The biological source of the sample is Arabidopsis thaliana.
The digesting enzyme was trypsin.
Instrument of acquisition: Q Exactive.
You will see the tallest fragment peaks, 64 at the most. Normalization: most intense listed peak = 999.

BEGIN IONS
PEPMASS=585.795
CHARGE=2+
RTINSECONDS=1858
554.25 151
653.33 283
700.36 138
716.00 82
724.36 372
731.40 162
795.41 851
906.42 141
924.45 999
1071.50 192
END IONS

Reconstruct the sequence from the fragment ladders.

The precursor sits at m/z 585.795 with charge 2+, so the neutral mass is 1169.575 Da.

y ions read from the C-terminal end; the starting point is water plus a proton (19.018):
y 554.25: +535.23 = a stretch of undetermined residues
y 653.33: +99.08 = V
y 724.36: +71.03 = A
y 795.41: +71.05 = A
y 924.45: +129.04 = E
y 1071.50: +147.05 = F
Remaining mass between the last y ion and MH+: 99.08 = V

Sequence with mass gaps: VFEAAV{535.23}.

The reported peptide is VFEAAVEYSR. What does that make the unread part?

The gap of 535.23 is EYSR, calculated 535.239.
Whole peptide: calculated 1169.572 Da, measured 1169.575.

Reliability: very strong
Identified fragments: 554.25 = y4+, 653.33 = y5+, 724.36 = y6+, 795.41 = y7+, 906.42 = y8-H2O+, 924.45 = y8+, 1071.50 = y9+